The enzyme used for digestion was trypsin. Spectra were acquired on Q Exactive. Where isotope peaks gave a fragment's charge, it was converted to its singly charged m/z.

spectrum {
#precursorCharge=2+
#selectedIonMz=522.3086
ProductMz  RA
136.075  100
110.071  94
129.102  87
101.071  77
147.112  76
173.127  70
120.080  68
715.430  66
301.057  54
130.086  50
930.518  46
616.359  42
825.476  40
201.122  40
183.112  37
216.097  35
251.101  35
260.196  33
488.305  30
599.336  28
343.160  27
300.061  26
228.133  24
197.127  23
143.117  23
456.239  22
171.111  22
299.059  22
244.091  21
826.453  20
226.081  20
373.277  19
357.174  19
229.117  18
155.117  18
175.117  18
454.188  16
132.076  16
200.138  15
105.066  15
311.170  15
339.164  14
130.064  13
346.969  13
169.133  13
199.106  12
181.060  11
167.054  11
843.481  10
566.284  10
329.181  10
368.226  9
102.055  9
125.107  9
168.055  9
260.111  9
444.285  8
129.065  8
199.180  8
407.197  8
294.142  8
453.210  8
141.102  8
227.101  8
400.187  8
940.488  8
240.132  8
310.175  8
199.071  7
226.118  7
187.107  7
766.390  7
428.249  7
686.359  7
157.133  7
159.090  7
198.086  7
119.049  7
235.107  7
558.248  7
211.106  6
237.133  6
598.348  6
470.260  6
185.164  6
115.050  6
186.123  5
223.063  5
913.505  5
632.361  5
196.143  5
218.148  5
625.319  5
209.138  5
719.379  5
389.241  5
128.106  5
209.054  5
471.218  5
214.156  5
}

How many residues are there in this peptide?
9 residues long.

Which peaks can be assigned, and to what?
147.112: y1 +K, 260.196: y2 +L, 373.277: y3 +I, 488.305: y4 +D, 616.359: y5 +Q, 715.430: y6 +V, 843.481: y7 +Q, 930.518: y8 +S, 201.122: b2 +LS, 329.181: b3 +Q, 428.249: b4 +V, 129.102: y1-H2O, 130.086: y1-NH3, 598.348: y5-H2O, 599.336: y5-NH3, 825.476: y7-H2O, 183.112: b2-H2O, 311.170: b3-H2O, 173.127: a2, 343.160: internal VQD, 357.174: internal QDI, 456.239: internal VQDI, 470.260: internal QDIL, 471.218: internal QVQD, 101.071: imm(Q)

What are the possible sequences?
{"LSQVQDILK": 0.99}

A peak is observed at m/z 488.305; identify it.
The peak at m/z 488.305 is y4: the last 4 residues (DILK), charge 1+.

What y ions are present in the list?
y1, y2, y3, y4, y5, y6, y7 and y8.

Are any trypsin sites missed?
Missed cleavages: none.